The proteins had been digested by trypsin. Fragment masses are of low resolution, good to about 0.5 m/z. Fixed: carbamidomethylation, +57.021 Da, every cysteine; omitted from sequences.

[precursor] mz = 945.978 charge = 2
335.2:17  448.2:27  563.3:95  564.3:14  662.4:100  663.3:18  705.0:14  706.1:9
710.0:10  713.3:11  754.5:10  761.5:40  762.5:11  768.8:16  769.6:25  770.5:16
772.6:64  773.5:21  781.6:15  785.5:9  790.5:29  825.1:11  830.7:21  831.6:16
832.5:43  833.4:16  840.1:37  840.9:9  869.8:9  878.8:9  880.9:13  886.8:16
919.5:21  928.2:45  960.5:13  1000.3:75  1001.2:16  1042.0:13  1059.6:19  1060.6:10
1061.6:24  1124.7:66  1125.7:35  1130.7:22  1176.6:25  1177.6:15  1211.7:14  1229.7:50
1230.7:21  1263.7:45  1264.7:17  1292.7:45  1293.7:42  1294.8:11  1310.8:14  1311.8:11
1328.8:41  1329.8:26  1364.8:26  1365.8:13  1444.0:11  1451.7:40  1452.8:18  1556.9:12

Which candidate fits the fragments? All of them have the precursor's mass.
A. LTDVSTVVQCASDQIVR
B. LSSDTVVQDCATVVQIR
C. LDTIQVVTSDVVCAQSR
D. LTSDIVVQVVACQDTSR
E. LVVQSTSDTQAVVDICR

LVVQSTSDTQAVVDICR, listed as E.

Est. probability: 99%
Identified fragments: 335.2: y2; 448.2: y3; 563.3: y4; 564.3: y4 iso1; 662.4: y5; 663.3: y5 iso1; 761.5: y6; 762.5: y6 iso1; 781.6: y14-H2O^2; 790.5: y14^2; 832.5: y7; 833.4: y7 iso1; 840.1: y15^2; 960.5: y8; 1059.6: b10; 1060.6: b10 iso1; 1061.6: y9; 1130.7: b11; 1176.6: y10; 1177.6: y10 iso1; 1211.7: b12-H2O; 1229.7: b12; 1230.7: b12 iso1; 1263.7: y11; 1264.7: y11 iso1; 1310.8: b13-H2O; 1328.8: b13; 1329.8: b13 iso1; 1364.8: y12; 1365.8: y12 iso1; 1451.7: y13; 1452.8: y13 iso1; 1556.9: b15